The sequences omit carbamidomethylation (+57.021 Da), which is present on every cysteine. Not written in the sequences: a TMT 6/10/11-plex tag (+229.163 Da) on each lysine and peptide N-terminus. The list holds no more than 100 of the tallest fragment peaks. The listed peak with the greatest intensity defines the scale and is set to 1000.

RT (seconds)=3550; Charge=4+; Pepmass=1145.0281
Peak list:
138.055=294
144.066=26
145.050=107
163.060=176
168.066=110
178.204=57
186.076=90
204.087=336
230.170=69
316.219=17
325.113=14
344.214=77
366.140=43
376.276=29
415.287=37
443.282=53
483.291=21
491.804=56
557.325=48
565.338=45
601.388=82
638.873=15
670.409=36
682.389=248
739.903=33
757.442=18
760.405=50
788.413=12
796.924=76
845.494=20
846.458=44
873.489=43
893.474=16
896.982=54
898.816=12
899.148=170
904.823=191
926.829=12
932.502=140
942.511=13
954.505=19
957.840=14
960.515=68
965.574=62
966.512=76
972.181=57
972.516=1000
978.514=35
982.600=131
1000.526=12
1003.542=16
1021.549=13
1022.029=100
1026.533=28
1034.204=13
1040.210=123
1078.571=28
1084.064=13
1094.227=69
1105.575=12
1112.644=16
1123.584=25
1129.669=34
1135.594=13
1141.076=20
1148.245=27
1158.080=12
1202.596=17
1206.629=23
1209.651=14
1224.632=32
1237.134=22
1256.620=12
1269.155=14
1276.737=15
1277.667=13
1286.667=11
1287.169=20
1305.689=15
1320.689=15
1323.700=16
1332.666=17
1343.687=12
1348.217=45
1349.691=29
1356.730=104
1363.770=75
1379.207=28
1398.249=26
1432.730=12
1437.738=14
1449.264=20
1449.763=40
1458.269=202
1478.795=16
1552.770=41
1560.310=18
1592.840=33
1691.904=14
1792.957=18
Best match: NVNISYTVNDSFFPQRPQK + an N-glycan of composition HexNAc2Hex9 (+1864.634 Da) (site open), very likely
Ion assignments: 138.055: oxonium HexNAc fragment; 144.066: oxonium HexNAc fragment; 168.066: oxonium HexNAc-2H2O; 186.076: oxonium HexNAc-H2O; 204.087: oxonium HexNAc; 230.170: tag ion; 316.219: a1; 344.214: b1; 366.140: oxonium HexHexNAc; 376.276: y1; 415.287: a2; 443.282: b2; 483.291: y6-17^2+; 491.804: y6^2+; 557.325: b3; 565.338: y7^2+; 601.388: y3; 638.873: y8^2+; 670.409: b4; 682.389: y9^2+; 739.903: y10^2+; 757.442: b5; 788.413: y11-17^2+; 796.924: y11^2+; 846.458: y12^2+; 896.982: y13^2+; 904.823: Y0^3+; 965.574: y6-17; 972.516: Y1^3+; 978.514: y14^2+; 982.600: y6; 1003.542: b7-18; 1021.549: b7; 1022.029: y15^2+; 1040.210: Y2^3+; 1078.571: y16^2+; 1094.227: Y3^3+; 1112.644: y7-17; 1129.669: y7; 1135.594: y17^2+; 1148.245: Y4^3+; 1276.737: y8; 1332.666: b10-17; 1349.691: b10; 1356.730: Y0^2+; 1363.770: y9; 1458.269: Y1^2+; 1478.795: y10; 1592.840: y11; 1691.904: y12; 1792.957: y13

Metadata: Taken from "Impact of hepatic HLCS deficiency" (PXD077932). The sample comes from Mus musculus. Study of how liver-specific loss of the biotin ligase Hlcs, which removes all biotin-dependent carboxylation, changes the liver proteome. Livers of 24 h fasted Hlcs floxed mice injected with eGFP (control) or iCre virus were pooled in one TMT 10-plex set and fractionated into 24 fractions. Conditions of this sample: run type: fraction series; material: liver; genotype: Hlcs floxed; time: 24 h fasted; tmt mix: eGFP-injected control and iCre-injected Hlcs liver knockout; fraction: 8. The peptides result from digestion with trypsin. Precursors were fragmented using HCD; instrument: Orbitrap Fusion Lumos.